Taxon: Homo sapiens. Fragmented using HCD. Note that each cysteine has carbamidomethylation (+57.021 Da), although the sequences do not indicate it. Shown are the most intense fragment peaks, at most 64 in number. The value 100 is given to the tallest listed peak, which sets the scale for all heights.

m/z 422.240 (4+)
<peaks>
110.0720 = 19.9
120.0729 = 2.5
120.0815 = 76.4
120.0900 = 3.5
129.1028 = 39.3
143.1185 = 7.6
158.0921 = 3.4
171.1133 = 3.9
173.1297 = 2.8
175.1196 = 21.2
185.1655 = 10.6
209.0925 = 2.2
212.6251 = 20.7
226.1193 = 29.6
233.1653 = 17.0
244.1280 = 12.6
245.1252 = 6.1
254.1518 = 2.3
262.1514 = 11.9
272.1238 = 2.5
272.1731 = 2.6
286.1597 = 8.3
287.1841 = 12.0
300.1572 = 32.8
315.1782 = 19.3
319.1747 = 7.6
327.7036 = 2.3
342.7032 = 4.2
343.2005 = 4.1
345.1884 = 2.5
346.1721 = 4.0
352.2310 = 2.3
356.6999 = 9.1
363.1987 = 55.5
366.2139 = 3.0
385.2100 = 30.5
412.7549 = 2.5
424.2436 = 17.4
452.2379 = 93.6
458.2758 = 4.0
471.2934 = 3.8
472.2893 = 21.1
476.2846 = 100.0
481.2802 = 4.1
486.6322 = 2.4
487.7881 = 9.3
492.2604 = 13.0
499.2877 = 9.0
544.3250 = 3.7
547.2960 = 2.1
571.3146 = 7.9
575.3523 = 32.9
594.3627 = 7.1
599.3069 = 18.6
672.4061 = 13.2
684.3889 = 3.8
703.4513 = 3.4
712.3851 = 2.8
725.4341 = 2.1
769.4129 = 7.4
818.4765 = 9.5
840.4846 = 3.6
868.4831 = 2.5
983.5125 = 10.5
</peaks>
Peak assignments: y1 +R 175.12, y2 +S 262.15, y3 +T 363.20, y4 +I 476.28, y5 +V 575.35, y6 +K 703.45, y6 2+ 352.23, y7 +D 818.48, y9 2+ +GV 487.79, y10 2+ +L 544.33, b3 +RSA 315.18, b3 2+ 158.09, b4 +H 452.24, b5 +F 599.31, b5 2+ 300.16, b6 +L 712.39, b6 2+ 356.70, b7 +G 769.41, b7 2+ 385.21, b8 +V 868.48, b9 +D 983.51, b9 2+ 492.26, y2-NH3 245.13, y3-H2O 345.19, y3-NH3 346.17, y4-H2O 458.28, b10-H2O 2+ 547.30, a3 287.18, a4 424.24, a5 571.31, a8 840.48, internal-LG-CO 143.12, internal-LG 171.11, internal-DK 244.13, internal-GVD 272.12, internal-VDK 343.20, imm H 110.07, imm F 120.08
Peptide candidates:
1. RSAHFLGVDKVITSR: good, 90%
Calculated mass: 1684.9373 Da
Intensity explained: 75%
Bond coverage: 12 of 14
Organism: Homo sapiens
Observed mass: 1684.931 Da
Residues whose order the peaks leave open: R1-A3